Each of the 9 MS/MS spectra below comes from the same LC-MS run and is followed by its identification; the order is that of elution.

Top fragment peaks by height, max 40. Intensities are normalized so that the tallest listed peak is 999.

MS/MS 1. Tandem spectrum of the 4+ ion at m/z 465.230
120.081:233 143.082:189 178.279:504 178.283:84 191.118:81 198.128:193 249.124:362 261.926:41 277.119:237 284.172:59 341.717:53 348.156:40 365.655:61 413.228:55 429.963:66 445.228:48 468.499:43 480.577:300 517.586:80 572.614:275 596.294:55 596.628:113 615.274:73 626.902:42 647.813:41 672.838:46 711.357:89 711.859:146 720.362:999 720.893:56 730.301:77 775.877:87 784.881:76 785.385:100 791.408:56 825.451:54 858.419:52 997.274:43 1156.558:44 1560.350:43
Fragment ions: [(284.172, "y2 +HK"), (615.274, "y5 +SDE"), (730.301, "y6 +D"), (365.655, "y6^2+"), (720.362, "y12^2+"), (480.577, "y12^3+"), (784.881, "y13^2+ +E"), (858.419, "y14^2+ +F"), (572.614, "y14^3+"), (596.294, "y15^3+ +A"), (143.082, "b2 +AA"), (711.357, "y12-H2O^2+"), (775.877, "y13-H2O^2+"), (249.124, "int. FE-CO"), (277.119, "int. FE"), (348.156, "int. AFE"), (120.081, "immonium F"), (596.628, "y15^3+ 13C"), (711.859, "y12-H2O^2+ 13C"), (785.385, "y13^2+ 13C")]
Best match: AAFEPIRETLDSDEHK
Confidence: 0.90
Could also be: none in contention
Residues the ladder does not order: P5-L10, S12-E14, H15-K16

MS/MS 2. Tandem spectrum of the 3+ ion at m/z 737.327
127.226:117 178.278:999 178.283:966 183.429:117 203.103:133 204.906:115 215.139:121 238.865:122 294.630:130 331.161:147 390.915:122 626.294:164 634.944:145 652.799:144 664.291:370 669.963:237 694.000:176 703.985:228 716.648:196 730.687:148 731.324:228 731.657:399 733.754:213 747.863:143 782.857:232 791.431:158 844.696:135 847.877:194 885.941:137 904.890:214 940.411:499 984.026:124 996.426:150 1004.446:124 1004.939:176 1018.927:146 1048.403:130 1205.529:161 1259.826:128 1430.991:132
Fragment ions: [(1004.446, "y8"), (1205.529, "y10 +NS"), (652.799, "y11^2+ +V"), (782.857, "y13^2+ +IM(ox)"), (904.890, "y15^2+ +DE"), (940.411, "y16^2+ +A"), (669.963, "y17^3+ +Q"), (203.103, "b2 +TT"), (331.161, "b3 +Q"), (731.324, "prec-H2O^3+"), (731.657, "prec-NH3^3+")]
Best match: TTQADEIM(ox)VNSETFEHADR
Confidence: 0.90
Could also be: none in contention
Residues the ladder does not order: D5-E6, I7-M8, N10-S11, E12-R19

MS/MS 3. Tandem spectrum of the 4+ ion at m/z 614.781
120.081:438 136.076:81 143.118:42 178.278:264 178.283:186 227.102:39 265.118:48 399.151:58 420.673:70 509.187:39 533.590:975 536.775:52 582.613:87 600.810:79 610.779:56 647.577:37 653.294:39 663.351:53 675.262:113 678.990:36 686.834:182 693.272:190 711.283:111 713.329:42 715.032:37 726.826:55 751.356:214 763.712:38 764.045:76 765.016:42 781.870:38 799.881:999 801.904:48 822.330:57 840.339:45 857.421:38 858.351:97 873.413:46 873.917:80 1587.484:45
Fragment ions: [(600.810, "y9^2+"), (686.834, "y11^2+ +GD"), (751.356, "y12^2+ +E"), (799.881, "y13^2+ +P"), (533.590, "y13^3+"), (873.413, "y14^2+ +F"), (582.613, "y14^3+"), (765.016, "y19^3+"), (265.118, "b2 +YT"), (509.187, "b4 +ED"), (711.283, "b6 +TT"), (858.351, "b7 +F"), (693.272, "b6-H2O"), (840.339, "b7-H2O"), (227.102, "int. PE"), (399.151, "int. PEGD"), (120.081, "immonium F"), (136.076, "immonium Y"), (873.917, "y14^2+ 13C")]
Best match: YTEDTTFPEGDLRNEQEHFK
Confidence: 0.90
Could also be: none in contention
Residues the ladder does not order: E3-D4, G10-D11, L12-K20

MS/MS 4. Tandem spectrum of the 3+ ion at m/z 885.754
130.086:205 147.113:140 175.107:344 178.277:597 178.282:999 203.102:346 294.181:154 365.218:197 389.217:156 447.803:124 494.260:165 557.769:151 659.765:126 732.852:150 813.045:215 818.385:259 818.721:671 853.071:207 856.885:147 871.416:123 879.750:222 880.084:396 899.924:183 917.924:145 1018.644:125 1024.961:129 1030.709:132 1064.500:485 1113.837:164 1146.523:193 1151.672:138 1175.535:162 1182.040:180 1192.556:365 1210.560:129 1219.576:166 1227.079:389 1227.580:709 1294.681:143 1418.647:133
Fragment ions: [(147.113, "y1 +K"), (294.181, "y2 +F"), (365.218, "y3 +A"), (494.260, "y4 +E"), (1064.500, "y9"), (1192.556, "y10 +Q"), (899.924, "y15^2+"), (1227.079, "y20^2+"), (818.385, "y20^3+"), (203.102, "b2 +TT"), (917.924, "b15^2+"), (130.086, "y1-NH3"), (1175.535, "y10-NH3"), (175.107, "a2"), (879.750, "prec-H2O^3+"), (880.084, "prec-NH3^3+"), (389.217, "int. PYK"), (818.721, "y20^3+ 13C"), (1227.580, "y20^2+ 13C")]
Best match: TTPYKHEPFTNFQDQNNVEAFK
Confidence: 0.90
Could also be: none in contention
Residues the ladder does not order: P3-E7, P8-F12, D14-Q15, N16-V18

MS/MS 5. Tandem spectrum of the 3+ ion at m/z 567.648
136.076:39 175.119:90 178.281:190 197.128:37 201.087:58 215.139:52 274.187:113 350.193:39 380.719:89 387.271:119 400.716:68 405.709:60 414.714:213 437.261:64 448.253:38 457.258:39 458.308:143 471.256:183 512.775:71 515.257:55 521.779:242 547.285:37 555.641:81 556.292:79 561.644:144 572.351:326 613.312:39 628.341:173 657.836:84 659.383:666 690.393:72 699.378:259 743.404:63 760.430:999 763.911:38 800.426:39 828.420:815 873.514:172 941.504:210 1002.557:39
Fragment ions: [(175.119, "y1 +R"), (274.187, "y2 +V"), (387.271, "y3 +L"), (458.308, "y4 +A"), (572.351, "y5 +N"), (659.383, "y6 +S"), (760.430, "y7 +T"), (380.719, "y7^2+"), (873.514, "y8 +I"), (437.261, "y8^2+"), (1002.557, "y9 +E"), (515.257, "b4"), (628.341, "b5 +L"), (699.378, "b6 +A"), (350.193, "b6^2+"), (828.420, "b7 +E"), (414.714, "b7^2+"), (941.504, "b8 +I"), (471.256, "b8^2+"), (521.779, "b9^2+ +T"), (657.836, "b12^2+ +SNA"), (763.911, "b14^2+ +LV"), (743.404, "y7-NH3"), (405.709, "b7-H2O^2+"), (512.775, "b9-H2O^2+"), (556.292, "b10-H2O^2+"), (613.312, "b11-H2O^2+"), (800.426, "a7"), (561.644, "prec-H2O^3+"), (197.128, "int. TL-H2O"), (201.087, "int. AE"), (215.139, "int. TL")]
Best match: ERQTLAEITSNALVR
Confidence: 0.99
Could also be: none in contention
Residues the ladder does not order: E1-T4

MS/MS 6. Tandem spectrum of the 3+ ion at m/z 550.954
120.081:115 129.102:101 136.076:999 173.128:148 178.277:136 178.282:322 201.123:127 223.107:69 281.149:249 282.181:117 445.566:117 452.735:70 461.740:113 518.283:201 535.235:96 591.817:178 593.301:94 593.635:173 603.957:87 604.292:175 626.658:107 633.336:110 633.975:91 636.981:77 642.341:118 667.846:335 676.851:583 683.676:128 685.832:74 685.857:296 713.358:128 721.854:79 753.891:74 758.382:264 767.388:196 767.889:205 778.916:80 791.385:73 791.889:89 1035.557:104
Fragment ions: [(281.149, "y2 +YV"), (461.740, "b8^2+"), (1035.557, "b9 +L"), (518.283, "b9^2+"), (591.817, "b10^2+ +F"), (642.341, "b11^2+ +T"), (685.857, "b12^2+ +S"), (767.388, "b13^2+ +Y"), (452.735, "b8-H2O^2+"), (633.336, "b11-H2O^2+"), (676.851, "b12-H2O^2+"), (758.382, "b13-H2O^2+"), (120.081, "immonium F"), (136.076, "immonium Y"), (767.889, "b13^2+ 13C")]
Best match: KIHEQANTLFTSYV
Confidence: 0.90
Could also be: none in contention
Residues the ladder does not order: K1-T8

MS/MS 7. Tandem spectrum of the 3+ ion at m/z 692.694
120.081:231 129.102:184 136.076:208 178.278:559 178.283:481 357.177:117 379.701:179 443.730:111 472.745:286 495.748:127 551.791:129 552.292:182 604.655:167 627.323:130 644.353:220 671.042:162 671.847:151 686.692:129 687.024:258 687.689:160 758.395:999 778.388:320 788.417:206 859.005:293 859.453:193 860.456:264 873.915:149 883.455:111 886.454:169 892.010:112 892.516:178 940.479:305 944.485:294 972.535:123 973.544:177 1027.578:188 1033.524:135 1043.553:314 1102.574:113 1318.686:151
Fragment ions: [(758.395, "y6"), (379.701, "y6^2+"), (886.454, "y7 +Q"), (443.730, "y7^2+"), (1033.524, "y8 +F"), (944.485, "b8"), (472.745, "b8^2+"), (1043.553, "b9 +V"), (1318.686, "b11 +FQ"), (686.692, "prec-H2O^3+"), (687.024, "prec-NH3^3+"), (120.081, "immonium F"), (136.076, "immonium Y")]
Best match: YPDREIVAVFQPHTFTR
Confidence: 0.90
Could also be: none in contention
Residues the ladder does not order: Y1-A8, P12-R17

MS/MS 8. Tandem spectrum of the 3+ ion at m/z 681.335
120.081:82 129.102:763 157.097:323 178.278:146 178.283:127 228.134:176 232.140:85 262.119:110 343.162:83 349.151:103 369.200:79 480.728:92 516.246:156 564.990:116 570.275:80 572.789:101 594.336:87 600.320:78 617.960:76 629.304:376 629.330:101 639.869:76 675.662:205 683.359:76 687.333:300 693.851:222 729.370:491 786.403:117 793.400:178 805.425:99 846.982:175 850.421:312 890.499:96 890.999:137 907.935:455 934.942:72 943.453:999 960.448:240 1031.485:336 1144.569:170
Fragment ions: [(232.140, "y2 +GR"), (369.200, "y3 +H"), (687.333, "y6 +GNF"), (786.403, "y7 +V"), (960.448, "y8 +C[+71.0371]"), (480.728, "y8^2+"), (1031.485, "y9 +A"), (516.246, "y9^2+"), (1144.569, "y10 +I"), (572.789, "y10^2+"), (629.330, "y11^2+ +I"), (693.851, "y12^2+ +E"), (729.370, "y13^2+ +A"), (793.400, "y14^2+ +Q"), (850.421, "y15^2+ +N"), (907.935, "y16^2+ +D"), (943.453, "y17^2+ +A"), (629.304, "y17^3+"), (157.097, "b2 +GV"), (228.134, "b3 +A"), (343.162, "b4 +D"), (934.942, "y17-NH3^2+"), (129.102, "a2"), (675.662, "prec-NH3^3+"), (262.119, "int. NF"), (120.081, "immonium F")]
Best match: GVADNQAEIIAC[+71.0371]VGNFHGR
Confidence: 0.90
Could also be: none in contention

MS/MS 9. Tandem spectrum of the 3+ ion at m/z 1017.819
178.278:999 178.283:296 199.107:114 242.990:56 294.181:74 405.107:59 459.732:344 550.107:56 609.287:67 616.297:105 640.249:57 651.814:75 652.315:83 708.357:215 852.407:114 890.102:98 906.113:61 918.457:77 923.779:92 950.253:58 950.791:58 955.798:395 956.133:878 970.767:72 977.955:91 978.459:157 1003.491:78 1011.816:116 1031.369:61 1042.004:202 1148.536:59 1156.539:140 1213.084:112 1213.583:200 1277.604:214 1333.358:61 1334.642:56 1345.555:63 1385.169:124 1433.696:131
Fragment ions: [(918.457, "y7"), (459.732, "y7^2+"), (616.297, "y10^2+ +PTD"), (651.814, "y11^2+ +A"), (708.357, "y12^2+ +L"), (977.955, "y17^2+"), (1042.004, "y18^2+ +K"), (1156.539, "y20^2+ +ND"), (1213.084, "y21^2+ +L"), (1277.604, "y22^2+ +E"), (955.798, "y25^3+ +PTL"), (1213.583, "y10-H2O"), (609.287, "b6-H2O"), (1011.816, "prec-H2O^3+"), (652.315, "y11^2+ 13C"), (956.133, "y25^3+ 13C"), (978.459, "y17^2+ 13C")]
Best match: GEPTLELNDKGGYFDLAPTDLGENC[+71.0371]RR
Confidence: 0.90
Could also be: none in contention

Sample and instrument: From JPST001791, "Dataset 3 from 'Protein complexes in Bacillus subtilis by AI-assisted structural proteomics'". Taxon: Bacillus subtilis subsp. subtilis str. 168. Peptides were produced with trypsin as the protease. The instrument in this experiment was Orbitrap Fusion Lumos.